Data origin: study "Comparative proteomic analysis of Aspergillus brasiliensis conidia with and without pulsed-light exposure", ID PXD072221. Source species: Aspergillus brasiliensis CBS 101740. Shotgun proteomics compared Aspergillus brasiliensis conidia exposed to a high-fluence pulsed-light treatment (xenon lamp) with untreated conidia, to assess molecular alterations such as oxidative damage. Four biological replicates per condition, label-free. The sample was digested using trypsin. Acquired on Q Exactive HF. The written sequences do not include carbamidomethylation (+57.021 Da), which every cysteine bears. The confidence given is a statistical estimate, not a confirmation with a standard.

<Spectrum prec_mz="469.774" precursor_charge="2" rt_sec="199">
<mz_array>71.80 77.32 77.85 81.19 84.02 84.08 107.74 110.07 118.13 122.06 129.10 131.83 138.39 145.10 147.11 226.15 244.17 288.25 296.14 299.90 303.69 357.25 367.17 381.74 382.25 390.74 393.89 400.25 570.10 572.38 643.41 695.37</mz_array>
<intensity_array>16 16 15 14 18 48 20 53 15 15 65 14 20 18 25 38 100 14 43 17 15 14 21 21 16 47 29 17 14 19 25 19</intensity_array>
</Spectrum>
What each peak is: 147.11 -> y1+; 244.17 -> y2+; 357.25 -> y3+; 572.38 -> y5+; 643.41 -> y6+; 390.74 -> y7++; 296.14 -> b3+; 367.17 -> b4+; 695.37 -> b7+; 129.10 -> y1-H2O+; 226.15 -> y2-H2O+; 381.74 -> y7-H2O++; 84.08 -> immonium K-NH3; 110.07 -> immonium H
Leading candidate: ASHASKLPK
Confidence in the match: almost certain, 99%
Could also be: none
Modified residues: none
Calculated monoisotopic mass: 937.5345 Da
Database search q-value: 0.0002
Source protein: alcohol dehydrogenase (ASPBRDRAFT_58052, A0A1L9UAX2)
Protein positions: 134-142
Residues whose order the peaks leave open: A1-S2, S5-K6